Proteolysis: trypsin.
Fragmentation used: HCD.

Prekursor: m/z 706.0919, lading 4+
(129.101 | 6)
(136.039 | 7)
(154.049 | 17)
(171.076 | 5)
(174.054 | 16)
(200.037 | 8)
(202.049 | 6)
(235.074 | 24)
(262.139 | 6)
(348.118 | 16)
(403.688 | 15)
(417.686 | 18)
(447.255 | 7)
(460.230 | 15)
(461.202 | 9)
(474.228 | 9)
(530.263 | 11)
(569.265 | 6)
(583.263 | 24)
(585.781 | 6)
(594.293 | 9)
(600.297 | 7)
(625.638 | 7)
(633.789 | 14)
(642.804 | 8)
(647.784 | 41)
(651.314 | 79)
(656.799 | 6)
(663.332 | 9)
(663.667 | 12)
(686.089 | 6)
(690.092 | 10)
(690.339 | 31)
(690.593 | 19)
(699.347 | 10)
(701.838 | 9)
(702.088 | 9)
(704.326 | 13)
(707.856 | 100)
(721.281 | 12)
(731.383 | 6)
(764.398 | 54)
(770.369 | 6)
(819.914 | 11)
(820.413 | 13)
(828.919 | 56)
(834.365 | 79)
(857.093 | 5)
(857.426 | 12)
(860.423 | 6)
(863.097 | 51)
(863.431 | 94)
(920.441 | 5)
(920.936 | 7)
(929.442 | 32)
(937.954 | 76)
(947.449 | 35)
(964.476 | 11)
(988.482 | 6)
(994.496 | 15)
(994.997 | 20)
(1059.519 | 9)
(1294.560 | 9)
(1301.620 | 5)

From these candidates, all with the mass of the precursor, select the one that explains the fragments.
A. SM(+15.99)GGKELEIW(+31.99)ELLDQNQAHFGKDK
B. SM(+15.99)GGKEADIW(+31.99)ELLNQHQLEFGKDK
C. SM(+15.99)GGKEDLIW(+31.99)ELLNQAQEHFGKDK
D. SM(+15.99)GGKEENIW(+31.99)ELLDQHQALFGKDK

SM(+15.99)GGKEDLIW(+31.99)ELLNQAQEHFGKDK, choice C. Looking at matched b and y ions, we get 5 for A, 5 for B, 28 for C and 4 for D.

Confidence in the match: 90%
Labelled peaks: 262.139 y2, 447.255 y4, 731.383 y6, 860.423 y7, 988.482 y8, 1059.519 y9, 530.263 y9++, 594.293 y10++, 1301.620 y11, 651.314 y11++, 707.856 y12++, 764.398 y13++, 828.919 y14++, 937.954 y15++, 625.638 y15+++, 994.496 y16++, 663.332 y16+++, 863.097 y22+++, 235.074 b2, 721.281 b7, 834.365 b8, 417.686 b8++, 947.449 b9, 474.228 b9++, 583.263 b10++, 1294.560 b11, 647.784 b11++, 704.326 b12++, 129.101 y1-H2O, 585.781 y10-NH3++, 642.804 y11-NH3++, 699.347 y12-NH3++, 819.914 y14-H2O++, 820.413 y14-NH3++, 171.076 b2-CH4SO, 770.369 b8-CH4SO, 929.442 b9-H2O, 690.092 p-CH4SO++++, 701.838 p-NH3++++, 348.118 W(+31.99)E internal, 461.202 IW(+31.99)E internal, 663.667 y16+++ 13C, 690.339 p-CH4SO++++ 13C, 690.593 p-CH4SO++++ 13C2, 702.088 p-NH3++++ 13C, 863.431 y22+++ 13C, 994.997 y16++ 13C